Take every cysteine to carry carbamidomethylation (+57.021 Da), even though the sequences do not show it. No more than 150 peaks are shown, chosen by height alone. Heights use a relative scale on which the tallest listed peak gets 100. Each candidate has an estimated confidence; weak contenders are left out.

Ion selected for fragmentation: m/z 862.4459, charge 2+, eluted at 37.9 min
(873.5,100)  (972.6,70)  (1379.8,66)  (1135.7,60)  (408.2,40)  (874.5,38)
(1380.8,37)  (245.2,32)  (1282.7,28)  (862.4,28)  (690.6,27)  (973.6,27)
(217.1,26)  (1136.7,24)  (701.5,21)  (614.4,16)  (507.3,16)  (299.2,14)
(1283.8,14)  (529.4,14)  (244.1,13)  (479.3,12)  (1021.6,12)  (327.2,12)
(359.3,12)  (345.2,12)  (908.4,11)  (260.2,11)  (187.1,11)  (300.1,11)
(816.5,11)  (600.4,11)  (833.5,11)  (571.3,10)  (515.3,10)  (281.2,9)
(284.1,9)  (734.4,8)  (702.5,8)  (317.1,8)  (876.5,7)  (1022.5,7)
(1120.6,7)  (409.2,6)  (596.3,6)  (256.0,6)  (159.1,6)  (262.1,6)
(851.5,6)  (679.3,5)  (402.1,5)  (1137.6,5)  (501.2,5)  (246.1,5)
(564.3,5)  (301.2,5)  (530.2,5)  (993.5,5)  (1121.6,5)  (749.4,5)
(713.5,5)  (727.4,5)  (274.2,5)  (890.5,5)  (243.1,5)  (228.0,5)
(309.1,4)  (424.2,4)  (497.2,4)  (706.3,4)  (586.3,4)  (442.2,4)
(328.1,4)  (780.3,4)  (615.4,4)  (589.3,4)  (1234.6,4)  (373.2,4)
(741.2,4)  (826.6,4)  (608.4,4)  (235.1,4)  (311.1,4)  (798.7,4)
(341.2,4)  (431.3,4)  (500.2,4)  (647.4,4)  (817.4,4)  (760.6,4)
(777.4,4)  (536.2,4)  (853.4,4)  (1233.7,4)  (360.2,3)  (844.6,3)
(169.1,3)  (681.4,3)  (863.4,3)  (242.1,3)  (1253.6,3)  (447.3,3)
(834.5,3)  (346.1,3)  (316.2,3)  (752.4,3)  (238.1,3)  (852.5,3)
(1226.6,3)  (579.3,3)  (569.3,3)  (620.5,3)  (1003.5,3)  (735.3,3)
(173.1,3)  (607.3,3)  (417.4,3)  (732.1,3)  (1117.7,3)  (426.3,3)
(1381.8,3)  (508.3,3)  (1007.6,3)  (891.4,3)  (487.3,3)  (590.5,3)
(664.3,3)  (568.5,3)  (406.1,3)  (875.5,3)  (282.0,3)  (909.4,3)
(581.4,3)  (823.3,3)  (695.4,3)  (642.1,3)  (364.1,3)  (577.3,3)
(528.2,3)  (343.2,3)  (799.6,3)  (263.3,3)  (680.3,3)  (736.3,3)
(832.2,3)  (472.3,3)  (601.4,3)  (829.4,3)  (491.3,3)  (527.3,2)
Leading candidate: ADGTPFYVGDTAGIVLK
P(correct): 0.99
Close rivals: none found
PTMs: none
Formula: C79H122N18O25
Calculated mass: 1722.8829 Da
Share of listed intensity explained: 56%
Bond coverage: 14 of 16
Order not fixed by the main ion series: A1-D2, L16-K17
Peak identities:
y2 260.2
y3 359.3
y4 472.3
y5 529.4
y6 600.4
y7 701.5
y8 816.5
y9 873.5
y10 972.6
y11 1135.7
y12 1282.7
y13 1379.8
y13^2 690.6
b2 187.1
b3 244.1
b4 345.2
b5 442.2
b6 589.3
b7 752.4
b8 851.5
b9 908.4
y11-H2O 1117.7
b2-H2O 169.1
b4-H2O 327.2
b5-H2O 424.2
b6-H2O 571.3
b7-H2O 734.4
b8-H2O 833.5
b9-H2O 890.5
b13-H2O 1234.6
a2 159.1
y3 isotope 360.2
y5 isotope 530.2
y6 isotope 601.4
y7 isotope 702.5
b7-H2O isotope 735.3
y8 isotope 817.4
b8-H2O isotope 834.5
b8 isotope 852.5
y9 isotope 874.5
b9-H2O isotope 891.4
b9 isotope 909.4
y10 isotope 973.6
y11 isotope 1136.7
y12 isotope 1283.8
y13 isotope 1380.8

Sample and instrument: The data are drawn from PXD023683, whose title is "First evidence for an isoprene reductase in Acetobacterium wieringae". Recorded for this sample: organism: enrichment culture (Acetobacterium wieringae and Comamonas sp.); material: cells; medium: H2/bicarbonate minimal medium; treatment: isoprene; time: 10 days. Protease: trypsin. Measured on Orbitrap Fusion Lumos (HCD). MS2 resolution: low (0.5 m/z tolerance).